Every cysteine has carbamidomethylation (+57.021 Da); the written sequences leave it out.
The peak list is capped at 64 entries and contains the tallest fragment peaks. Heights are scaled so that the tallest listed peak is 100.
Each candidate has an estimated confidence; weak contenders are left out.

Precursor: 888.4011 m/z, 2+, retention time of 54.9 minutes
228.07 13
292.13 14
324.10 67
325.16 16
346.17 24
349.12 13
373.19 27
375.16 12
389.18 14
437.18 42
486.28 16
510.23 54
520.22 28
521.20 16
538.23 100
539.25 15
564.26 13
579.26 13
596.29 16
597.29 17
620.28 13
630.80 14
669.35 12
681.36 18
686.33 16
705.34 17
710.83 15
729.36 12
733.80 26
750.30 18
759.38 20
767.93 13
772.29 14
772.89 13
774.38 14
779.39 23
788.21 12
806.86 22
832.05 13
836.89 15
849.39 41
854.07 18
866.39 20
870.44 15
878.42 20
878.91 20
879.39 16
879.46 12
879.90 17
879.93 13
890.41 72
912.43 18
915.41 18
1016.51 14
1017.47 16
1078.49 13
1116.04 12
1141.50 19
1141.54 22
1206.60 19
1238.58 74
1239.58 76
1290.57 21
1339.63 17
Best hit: YCLTPEYPELGEPAH
Estimated probability: 99%
Mods: only the fixed ones; Formula: C80H114N18O26S; Theoretical neutral mass: 1774.7872 Da; Matched intensity: 39%; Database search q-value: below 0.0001
Fragment annotation:
m/z 324.10: b2
m/z 437.18: b3
m/z 510.23: y5
m/z 520.22: b4-H2O
m/z 538.23: b4
m/z 806.86: y14++
m/z 849.39: y8
m/z 879.39: prec-H2O++
m/z 879.90: prec-NH3++
m/z 1141.50: y10
m/z 1238.58: y11
m/z 1239.58: y11 isotope
m/z 1339.63: y12

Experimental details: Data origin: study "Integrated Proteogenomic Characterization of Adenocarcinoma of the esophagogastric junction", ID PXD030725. The sample was taken from Homo sapiens. Protease used: trypsin. Acquisition instrument: autoflex.